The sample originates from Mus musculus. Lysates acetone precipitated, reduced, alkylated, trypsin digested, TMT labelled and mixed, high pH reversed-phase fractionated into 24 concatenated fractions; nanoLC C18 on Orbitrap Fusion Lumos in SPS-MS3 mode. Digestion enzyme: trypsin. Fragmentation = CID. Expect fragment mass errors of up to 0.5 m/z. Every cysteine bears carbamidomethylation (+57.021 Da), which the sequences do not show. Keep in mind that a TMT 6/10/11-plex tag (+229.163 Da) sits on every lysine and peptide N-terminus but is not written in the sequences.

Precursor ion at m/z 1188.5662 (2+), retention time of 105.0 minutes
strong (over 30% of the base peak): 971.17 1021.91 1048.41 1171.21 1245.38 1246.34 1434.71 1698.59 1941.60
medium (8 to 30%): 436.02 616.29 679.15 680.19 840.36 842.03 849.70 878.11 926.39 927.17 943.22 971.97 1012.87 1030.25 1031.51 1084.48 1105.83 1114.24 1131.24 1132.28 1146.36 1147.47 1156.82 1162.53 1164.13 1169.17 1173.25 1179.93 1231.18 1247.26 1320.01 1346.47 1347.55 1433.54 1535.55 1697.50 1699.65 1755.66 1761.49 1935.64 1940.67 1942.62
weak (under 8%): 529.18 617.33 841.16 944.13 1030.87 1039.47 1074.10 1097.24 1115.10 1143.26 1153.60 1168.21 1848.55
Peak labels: 436.02 (y4) | 679.15 (y6 +GW) | 842.03 (y7 +Y) | 943.22 (y8 +T) | 1030.25 (y9 +S) | 1131.24 (y10 +T) | 529.18 (b3 +LVS) | 616.29 (b4 +S) | 1146.36 (b8) | 1245.38 (b9 +V) | 1346.47 (b10 +T) | 1433.54 (b11 +S) | 1940.67 (b15) | 1114.24 (y10-NH3) | 617.33 (b4 iso1) | 944.13 (y8 iso1) | 1115.10 (y10-NH3 iso1) | 1132.28 (y10 iso1) | 1347.55 (b10 iso1)
Rank 1: LVSSPCCIVTSTYGWTANM
Estimated confidence: near certain, 99%
Chemical formula: C100[13C]4H163N24[15N]O32S3 | Precursor mass error: +0.7 ppm | Explained intensity: 27% | Backbone bonds with an ion: 9 of 18 | From protein: Heat shock protein HSP 90-beta (Hsp90ab1, P11499) | Observed mass: 2375.118 Da | Residues the ladder does not order: L1-S3, P5-I8, G14-W15, T16-M19